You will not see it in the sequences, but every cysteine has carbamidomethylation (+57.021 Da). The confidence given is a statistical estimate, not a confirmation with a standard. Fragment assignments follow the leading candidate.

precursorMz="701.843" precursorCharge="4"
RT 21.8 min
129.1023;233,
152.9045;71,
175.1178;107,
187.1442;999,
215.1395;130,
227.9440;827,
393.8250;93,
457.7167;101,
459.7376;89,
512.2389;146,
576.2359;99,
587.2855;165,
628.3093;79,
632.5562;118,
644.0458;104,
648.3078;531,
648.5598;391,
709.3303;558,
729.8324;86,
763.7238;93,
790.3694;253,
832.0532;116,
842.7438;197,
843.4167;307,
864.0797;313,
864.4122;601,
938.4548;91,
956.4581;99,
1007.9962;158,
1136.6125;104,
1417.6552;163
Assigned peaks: 175.1178 y1; 459.7376 y8 2+; 1417.6552 y13; 709.3303 y13 2+; 864.0797 y23 3+; 648.3078 y23 4+; 215.1395 b2; 790.3694 b7; 1007.9962 b18 2+; 187.1442 a2; 576.2359 internal-PGM(ox)HH; 648.5598 y23 4+ iso1; 864.4122 y23 3+ iso1
Peptide matches:
  TLPGM(ox)HHPIQMKPADSEKSNAVEDR, 0.75
  TLPGMHHPIQM(ox)KPADSEKSNAVEDR, 0.15
Localization is not certain.

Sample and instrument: Organisms in this study: Mus musculus and Heterocephalus glaber. Conditions of this sample: extract: in-gel tryptic digest. The sample was digested using trypsin. Acquisition: HCD on Orbitrap Exploris 480.